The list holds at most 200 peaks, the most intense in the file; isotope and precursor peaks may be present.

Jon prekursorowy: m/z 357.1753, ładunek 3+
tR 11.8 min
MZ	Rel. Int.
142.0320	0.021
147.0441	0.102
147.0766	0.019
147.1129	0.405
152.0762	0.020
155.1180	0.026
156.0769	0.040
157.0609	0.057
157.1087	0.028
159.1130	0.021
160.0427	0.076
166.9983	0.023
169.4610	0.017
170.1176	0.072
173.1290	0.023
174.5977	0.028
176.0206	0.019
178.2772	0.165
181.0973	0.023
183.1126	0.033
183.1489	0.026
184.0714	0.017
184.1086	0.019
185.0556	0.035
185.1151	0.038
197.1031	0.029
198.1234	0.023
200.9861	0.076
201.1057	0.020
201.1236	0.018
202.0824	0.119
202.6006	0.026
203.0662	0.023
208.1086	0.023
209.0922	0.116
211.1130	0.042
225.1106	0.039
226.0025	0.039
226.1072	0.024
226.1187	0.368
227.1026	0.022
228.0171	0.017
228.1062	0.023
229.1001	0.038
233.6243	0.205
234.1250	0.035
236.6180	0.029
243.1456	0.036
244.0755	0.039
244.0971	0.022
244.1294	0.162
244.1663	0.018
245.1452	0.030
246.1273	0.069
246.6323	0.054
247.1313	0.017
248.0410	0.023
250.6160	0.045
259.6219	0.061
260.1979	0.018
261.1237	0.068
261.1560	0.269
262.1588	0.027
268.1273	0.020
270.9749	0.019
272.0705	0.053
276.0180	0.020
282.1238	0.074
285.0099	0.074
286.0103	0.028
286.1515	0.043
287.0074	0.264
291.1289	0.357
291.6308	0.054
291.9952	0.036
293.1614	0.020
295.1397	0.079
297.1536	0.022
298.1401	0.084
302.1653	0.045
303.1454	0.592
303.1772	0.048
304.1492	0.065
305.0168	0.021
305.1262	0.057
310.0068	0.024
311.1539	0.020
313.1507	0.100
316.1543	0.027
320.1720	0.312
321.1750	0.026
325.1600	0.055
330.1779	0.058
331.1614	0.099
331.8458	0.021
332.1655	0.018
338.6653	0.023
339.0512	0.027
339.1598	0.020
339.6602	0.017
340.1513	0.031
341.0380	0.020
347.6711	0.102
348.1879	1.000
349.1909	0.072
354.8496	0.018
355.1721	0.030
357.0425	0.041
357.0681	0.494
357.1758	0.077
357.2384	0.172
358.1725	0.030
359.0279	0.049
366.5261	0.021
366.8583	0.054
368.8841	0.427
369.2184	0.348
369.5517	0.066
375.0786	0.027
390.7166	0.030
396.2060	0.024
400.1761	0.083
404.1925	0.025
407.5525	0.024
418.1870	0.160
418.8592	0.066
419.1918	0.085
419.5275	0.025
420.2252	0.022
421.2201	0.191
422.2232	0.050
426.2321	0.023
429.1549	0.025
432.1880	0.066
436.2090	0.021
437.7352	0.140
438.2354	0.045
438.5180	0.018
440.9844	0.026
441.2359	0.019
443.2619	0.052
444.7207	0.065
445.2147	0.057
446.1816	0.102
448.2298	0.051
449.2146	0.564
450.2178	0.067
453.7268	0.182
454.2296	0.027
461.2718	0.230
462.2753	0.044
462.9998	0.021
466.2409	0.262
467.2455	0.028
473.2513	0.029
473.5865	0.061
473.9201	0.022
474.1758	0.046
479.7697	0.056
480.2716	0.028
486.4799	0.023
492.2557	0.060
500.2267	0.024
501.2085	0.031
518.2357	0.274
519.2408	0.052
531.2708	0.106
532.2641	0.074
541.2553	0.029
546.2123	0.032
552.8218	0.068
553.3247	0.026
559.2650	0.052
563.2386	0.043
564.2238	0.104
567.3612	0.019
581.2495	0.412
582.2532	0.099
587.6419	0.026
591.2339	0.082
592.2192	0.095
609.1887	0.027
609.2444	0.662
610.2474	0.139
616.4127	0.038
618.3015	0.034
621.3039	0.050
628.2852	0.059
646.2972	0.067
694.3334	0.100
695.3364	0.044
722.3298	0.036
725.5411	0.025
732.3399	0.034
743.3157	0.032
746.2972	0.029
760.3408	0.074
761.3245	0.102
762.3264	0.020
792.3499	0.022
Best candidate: YREC[+57.0215]LSNK (0.99)
Calculated mass: 1068.5022 Da
Precursor mass error: +1.7 ppm
Explained intensity: 44%
Backbone bonds with an ion: 7 of 7
Observed mass: 1068.504 Da
Order taken from the database: none
Assignments: 348.1879: y3 | 609.2444: b4 | 303.1454: b2-NH3 | 449.2146: b3 | 581.2495: a4 | 147.1129: y1 | 320.1720: b2 | 261.1560: y2 | 461.2718: y4 | 421.2201: a3 | 453.7268: y7++ | 244.1294: y2-NH3 | 610.2474: b4 M+1 | 202.0824: internal SN | 446.1816: internal REC[+57.0215] | 694.3334: a5 | 582.2532: a4 M+1 | 331.1614: y3-NH3 | 592.2192: b4-NH3 | 591.2339: b4-H2O | 357.1758: parent+++ | 349.1909: y3 M+1 | 450.2178: b3 M+1 | 432.1880: b3-NH3 | 304.1492: b2-NH3 M+1 | 444.7207: y7-H2O++ | 330.1779: y3-H2O | 305.1262: b4++ | 445.2147: y7-NH3++ | 443.2619: y4-H2O | 559.2650: internal REC[+57.0215]L | 621.3039: y5 | 422.2232: a3 M+1 | 462.2753: y4 M+1 | 695.3364: a5 M+1 | 286.1515: internal RE | 225.1106: b3++ | 722.3298: b5 | 243.1456: y2-H2O | 732.3399: y6-H2O | 183.1126: internal LS-H2O | 174.5977: y3++ | 262.1588: y2 M+1 | 454.2296: y7++ M+1 | 321.1750: b2 M+1 | 173.1290: internal LS-CO | 311.1539: y5++ | 152.0762: b2-NH3++ | 201.1236: internal LS | 332.1655: y3-NH3 M+1 | 184.0714: internal SN-H2O

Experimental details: Organisms in this study: Homo sapiens and Mus musculus. PAC digest on HILIC beads (KingFisher) with trypsin; nanoLC on 25 cm Aurora C18 column, 70 min gradient; Orbitrap Fusion Lumos, DIA mode (45 windows). Conditions of this sample: genotype: JMJD5 wild type. The proteins were cleaved with trypsin. Fragmentation: HCD; instrument: Orbitrap Fusion Lumos.